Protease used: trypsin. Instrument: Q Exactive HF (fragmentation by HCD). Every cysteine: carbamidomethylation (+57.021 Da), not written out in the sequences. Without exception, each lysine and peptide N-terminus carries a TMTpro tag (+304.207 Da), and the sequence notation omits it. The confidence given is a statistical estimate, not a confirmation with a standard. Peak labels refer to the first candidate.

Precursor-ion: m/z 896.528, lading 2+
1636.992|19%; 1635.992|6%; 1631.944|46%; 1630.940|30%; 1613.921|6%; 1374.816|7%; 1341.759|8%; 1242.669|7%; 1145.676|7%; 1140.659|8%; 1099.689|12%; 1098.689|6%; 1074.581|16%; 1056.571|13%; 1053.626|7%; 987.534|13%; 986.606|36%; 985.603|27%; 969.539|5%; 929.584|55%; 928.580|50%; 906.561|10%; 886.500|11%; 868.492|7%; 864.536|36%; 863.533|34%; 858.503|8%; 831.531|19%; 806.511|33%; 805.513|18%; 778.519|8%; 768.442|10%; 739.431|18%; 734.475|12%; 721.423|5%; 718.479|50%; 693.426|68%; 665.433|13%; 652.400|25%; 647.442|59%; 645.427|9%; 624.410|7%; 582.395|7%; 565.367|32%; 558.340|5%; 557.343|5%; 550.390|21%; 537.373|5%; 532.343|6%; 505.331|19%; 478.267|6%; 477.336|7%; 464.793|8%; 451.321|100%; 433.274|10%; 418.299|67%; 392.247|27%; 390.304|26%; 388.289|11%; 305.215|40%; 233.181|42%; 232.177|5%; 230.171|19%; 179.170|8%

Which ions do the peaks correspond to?
y1 +K: 451.321
y2 +V: 550.390
y4 +PA: 718.479
y5 +S: 805.513
y6 +T: 906.561
y7 +F: 1053.626
y8 +S: 1140.659
b1 +S: 392.247
b2 +L: 505.331
b3 +F: 652.400
b4 +S: 739.431
b5 +F: 886.500
b7 +TS: 1074.581
b9 +PA: 1242.669
b4-18: 721.423
b5-18: 868.492
b6-18: 969.539
b7-18: 1056.571
a2: 477.336
a3: 624.410
a5: 858.503
cleaved tag: 305.215

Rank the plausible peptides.
SLFSFTSPAVK, confident

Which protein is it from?
Mothers against decapentaplegic homolog 5 (SMAD5, Q99717), residues 6 to 16 (other genes whose proteins hold it: 2).

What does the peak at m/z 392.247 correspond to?
Peak at m/z 392.247, assigned b1: the first residue (S), charge 1+.